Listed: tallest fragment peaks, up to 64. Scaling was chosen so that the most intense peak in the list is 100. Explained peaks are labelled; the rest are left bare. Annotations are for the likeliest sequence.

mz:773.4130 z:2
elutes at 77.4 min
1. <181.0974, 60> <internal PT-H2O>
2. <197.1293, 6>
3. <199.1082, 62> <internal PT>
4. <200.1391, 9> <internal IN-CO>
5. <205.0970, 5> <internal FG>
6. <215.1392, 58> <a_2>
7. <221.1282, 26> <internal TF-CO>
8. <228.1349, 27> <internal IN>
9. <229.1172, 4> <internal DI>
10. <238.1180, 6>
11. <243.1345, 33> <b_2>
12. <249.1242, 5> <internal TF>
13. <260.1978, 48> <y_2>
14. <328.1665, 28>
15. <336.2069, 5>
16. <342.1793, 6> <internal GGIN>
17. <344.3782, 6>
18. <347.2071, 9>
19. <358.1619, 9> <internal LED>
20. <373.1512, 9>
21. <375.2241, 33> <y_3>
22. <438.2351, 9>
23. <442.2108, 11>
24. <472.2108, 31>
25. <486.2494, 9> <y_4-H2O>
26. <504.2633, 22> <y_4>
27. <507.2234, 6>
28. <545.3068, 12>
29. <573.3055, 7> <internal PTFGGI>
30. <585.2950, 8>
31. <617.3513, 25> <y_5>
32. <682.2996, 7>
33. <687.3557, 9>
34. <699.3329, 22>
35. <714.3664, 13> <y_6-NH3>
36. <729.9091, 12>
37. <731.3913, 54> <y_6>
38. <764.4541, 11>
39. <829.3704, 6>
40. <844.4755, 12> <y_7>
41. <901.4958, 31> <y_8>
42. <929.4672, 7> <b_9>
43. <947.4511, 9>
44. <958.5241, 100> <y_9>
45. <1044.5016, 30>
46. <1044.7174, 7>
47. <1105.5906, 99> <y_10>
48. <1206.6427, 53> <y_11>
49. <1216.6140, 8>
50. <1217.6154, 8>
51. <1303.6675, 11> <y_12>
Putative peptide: LEPTFGGINLEDIK
Estimated confidence: 0.99
Competing matches: n/a
PTMs: none | Mass error: +1.8 ppm | Matched intensity: 75% | Bonds covered: 11 of 13 | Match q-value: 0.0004 | Observed mass: 1544.811 Da | Termini: one end was not made by the enzyme | Residues the ladder does not order: L1-E2, I13-K14

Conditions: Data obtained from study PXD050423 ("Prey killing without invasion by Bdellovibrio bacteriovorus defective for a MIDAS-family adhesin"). Sample details: organism: Escherichia coli prey with Bdellovibrio bacteriovorus predator; strain: B. bacteriovorus HD100 Δbd0875 on E. coli S17-1; material: empty bdelloplasts enriched by Percoll gradient; genotype: predator deletion of bd0875 (MIDAS adhesin). Enzyme used for proteolysis: trypsin. Instrument used: Q Exactive. Fragmentation used: HCD.